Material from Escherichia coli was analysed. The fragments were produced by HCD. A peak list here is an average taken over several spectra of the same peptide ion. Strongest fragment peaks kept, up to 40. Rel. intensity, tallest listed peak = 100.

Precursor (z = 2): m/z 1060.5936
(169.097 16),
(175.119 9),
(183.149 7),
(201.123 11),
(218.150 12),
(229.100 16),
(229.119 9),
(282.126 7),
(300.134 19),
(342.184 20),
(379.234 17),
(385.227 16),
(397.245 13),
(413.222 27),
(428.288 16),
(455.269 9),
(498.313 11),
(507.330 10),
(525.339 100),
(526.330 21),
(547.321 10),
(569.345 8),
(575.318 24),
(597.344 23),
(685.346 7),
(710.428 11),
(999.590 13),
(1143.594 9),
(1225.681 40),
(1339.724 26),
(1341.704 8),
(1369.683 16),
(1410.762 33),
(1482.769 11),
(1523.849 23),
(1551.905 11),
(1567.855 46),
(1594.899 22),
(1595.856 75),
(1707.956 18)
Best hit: APMILALANPEPEILPPLAK and a sodium ion in place of a proton (+21.982 Da), position not fixed by the fragments (firm)
Organism: Escherichia coli
Peaks accounted for:
525.34 → y5
1595.86 → b15
1567.86 → a15
1225.68 → y11
1410.76 → y13
413.22 → b4
1339.72 → y12
1523.85 → y14
597.34 → b6
1594.90 → y15
342.18 → internal PMI
300.13 → b3
1707.96 → y16
379.23 → internal PPLA
428.29 → y4
1369.68 → b13
385.23 → a4
229.10 → internal PM
169.10 → b2
999.59 → y9
218.15 → y2
1482.77 → b14
710.43 → b7
201.12 → y2-NH3
455.27 → internal PMIL
569.35 → a6
1341.70 → a13
282.13 → b3-H2O